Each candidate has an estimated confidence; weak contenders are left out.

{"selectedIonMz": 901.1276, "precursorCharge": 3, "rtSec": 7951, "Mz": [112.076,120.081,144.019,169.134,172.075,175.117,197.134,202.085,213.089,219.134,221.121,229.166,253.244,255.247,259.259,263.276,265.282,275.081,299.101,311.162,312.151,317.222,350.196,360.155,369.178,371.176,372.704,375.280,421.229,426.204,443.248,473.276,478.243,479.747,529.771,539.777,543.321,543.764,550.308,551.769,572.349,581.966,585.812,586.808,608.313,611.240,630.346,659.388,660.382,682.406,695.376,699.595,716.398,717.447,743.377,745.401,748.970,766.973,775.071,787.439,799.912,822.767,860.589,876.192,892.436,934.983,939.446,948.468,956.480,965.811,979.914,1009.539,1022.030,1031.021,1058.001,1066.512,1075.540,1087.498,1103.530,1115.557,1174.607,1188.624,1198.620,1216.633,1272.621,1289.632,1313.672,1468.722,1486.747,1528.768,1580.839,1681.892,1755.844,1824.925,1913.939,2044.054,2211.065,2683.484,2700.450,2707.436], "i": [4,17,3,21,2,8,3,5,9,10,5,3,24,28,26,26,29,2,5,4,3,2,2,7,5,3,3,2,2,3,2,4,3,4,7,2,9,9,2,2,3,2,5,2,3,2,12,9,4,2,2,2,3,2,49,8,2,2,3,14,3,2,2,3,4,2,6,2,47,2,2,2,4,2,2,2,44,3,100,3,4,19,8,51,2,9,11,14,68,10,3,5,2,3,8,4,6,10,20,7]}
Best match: [TMTpro]-THSNPDFLPVDNC[Carbamidomethyl]LQSVLGQR (99%)
Bond coverage: 15 of 20
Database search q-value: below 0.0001
Neutral mass: 2700.361 Da
Ions assigned:
ion	m/z
imm. F	120.081
y1	175.117
int PD	213.089
int NC[Carbamidomethyl]	275.081
int PDF	360.155
b4++	372.704
b5++	421.229
y4	473.276
b2	543.321
b7-NH3++	543.764
y5	572.349
b3	630.346
y6	659.388
y13++	743.377
y7	787.439
y14++	799.912
b13-H2O++	892.436
b6-NH3	939.446
b6	956.480
b7	1103.530
y10	1174.607
b8-H2O	1198.620
b8	1216.633
y11-NH3	1272.621
y11	1289.632
b9	1313.672
y13-NH3	1468.722
y14-H2O	1580.839
b17-H2O	2211.065

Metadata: Sample origin: Cricetulus griseus. Sample details: run type: fraction series; strain: CHO-K1 GS; material: cells; extract: tryptic peptides, high pH reversed-phase fraction; fraction: fraction 3. The digestion used trypsin. The instrument used was timsTOF Pro.